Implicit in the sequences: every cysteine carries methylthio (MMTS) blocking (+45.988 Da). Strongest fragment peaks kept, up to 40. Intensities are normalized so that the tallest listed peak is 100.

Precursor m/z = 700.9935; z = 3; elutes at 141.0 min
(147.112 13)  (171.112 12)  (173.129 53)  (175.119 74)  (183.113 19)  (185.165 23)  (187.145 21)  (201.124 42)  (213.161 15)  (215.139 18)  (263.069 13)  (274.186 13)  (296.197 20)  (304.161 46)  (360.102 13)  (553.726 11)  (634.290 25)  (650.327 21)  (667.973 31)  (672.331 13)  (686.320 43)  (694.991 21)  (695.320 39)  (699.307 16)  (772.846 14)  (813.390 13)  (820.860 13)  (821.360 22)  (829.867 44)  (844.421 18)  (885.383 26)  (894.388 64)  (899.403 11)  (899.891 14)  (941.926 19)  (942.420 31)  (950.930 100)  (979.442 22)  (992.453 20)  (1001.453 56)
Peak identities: nothing assigned
Best candidate: no reliable match
Observed mass: 2099.959 Da

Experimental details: The sample comes from Homo sapiens. Experimental condition: strain: HEK293T; material: cells (anti-FLAG immunoprecipitate); time: 48 h after transfection. The peptides come from proteins digested with trypsin. The spectra come from Q Exactive, and fragmentation was by HCD.